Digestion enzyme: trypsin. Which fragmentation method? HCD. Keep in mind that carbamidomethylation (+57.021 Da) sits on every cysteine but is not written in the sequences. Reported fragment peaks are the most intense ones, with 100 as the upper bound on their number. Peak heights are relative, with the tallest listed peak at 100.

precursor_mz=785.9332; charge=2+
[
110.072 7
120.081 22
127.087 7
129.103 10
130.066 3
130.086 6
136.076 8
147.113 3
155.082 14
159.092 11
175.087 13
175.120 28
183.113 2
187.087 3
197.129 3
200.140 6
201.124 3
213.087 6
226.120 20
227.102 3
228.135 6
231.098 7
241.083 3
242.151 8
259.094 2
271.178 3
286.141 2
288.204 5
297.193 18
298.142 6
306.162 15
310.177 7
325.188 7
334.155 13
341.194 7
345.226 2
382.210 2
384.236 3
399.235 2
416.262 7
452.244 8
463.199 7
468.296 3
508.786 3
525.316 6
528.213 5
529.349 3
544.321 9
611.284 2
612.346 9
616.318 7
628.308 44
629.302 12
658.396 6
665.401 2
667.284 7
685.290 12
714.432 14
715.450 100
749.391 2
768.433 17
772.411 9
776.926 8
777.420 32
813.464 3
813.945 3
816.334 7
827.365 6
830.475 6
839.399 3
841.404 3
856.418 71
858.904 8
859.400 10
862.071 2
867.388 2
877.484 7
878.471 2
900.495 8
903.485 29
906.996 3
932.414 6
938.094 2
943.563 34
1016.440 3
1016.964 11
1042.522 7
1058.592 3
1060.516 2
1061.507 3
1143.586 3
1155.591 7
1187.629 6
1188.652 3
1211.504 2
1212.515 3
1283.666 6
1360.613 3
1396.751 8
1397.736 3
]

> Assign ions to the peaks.
| m/z | ion |
|---|---|
| 715.450 | y6 |
| 856.418 | b7 |
| 628.308 | b5 |
| 943.563 | y8 |
| 777.420 | p-17(2+) |
| 175.120 | y1 |
| 1396.751 | b12 |
| 776.926 | p-18(2+) |
| 242.151 | internal-IQ |
| 416.262 | y3 |
| 1042.522 | b9 |
| 200.140 | a2 |
| 1187.629 | y10 |
| 1283.666 | b11 |
| 830.475 | y7 |
| 228.135 | b2 |
| 288.204 | y2 |
| 384.236 | b3 |
| 1058.592 | y9 |
| 839.399 | b7-17 |
| 529.349 | y4 |
| 271.178 | y2-17 |
| 399.235 | y3-17 |
| 611.284 | b5-17 |

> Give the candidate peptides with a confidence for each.
NLREN(+0.98)LDSVIQIR
Estimated probability: 99%

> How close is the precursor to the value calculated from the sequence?
The error is +2.8 ppm, given a calculated m/z of 785.9310.

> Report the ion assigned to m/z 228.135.
m/z 228.135 represents b2, namely the first 2 residues (NL), charge 1+.

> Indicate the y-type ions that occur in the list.
y1, y2, y3, y4, y6, y7, y8, y9 and y10.

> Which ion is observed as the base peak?
That peak, m/z 715.450, is y6: the last 6 residues (SVIQIR), charge 1+.